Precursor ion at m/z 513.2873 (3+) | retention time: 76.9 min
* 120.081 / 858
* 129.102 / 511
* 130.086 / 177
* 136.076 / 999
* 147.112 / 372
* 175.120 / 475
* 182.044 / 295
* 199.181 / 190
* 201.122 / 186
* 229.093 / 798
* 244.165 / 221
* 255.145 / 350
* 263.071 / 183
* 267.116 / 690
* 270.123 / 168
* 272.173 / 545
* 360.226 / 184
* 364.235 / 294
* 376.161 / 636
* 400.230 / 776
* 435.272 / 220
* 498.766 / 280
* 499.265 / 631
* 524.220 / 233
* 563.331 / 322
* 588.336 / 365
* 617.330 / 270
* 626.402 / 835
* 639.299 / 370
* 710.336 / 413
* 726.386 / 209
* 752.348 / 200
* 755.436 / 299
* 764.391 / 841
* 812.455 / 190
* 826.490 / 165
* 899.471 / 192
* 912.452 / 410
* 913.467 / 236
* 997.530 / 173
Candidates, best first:
1. LLHAQYGELIQPR	0.99
Mods: none; Theoretical neutral mass: 1536.8413 Da; Precursor error: -0.8 ppm; Matched intensity: 39%; Backbone bonds with an ion: 9 of 12; Protein match: Serine/threonine-protein kinase SMG1 (SMG1, Q96Q15); Position in protein: 2932-2944; Measured neutral mass: 1536.840 Da
Fragment matches: imm. Y (136.076); y1 (175.120); a2 (199.181); y2-NH3 (255.145); y2 (272.173); b3 (364.235); y3 (400.230); b4 (435.272); b5 (563.331); y5 (626.402); b6 (726.386); y6 (755.436); y7 (812.455); b8 (912.452)

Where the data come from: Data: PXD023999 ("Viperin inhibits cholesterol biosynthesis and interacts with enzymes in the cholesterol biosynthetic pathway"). The sample originates from Homo sapiens. Conditions of this sample: strain: HEK293T; material: cells; genotype: 3x-FLAG-viperin overexpression; treatment: anti-FLAG pull-down; extract: anti-FLAG immunoprecipitation. The peptides come from proteins digested with trypsin. MS2 spectra: HCD, acquired on Orbitrap Fusion.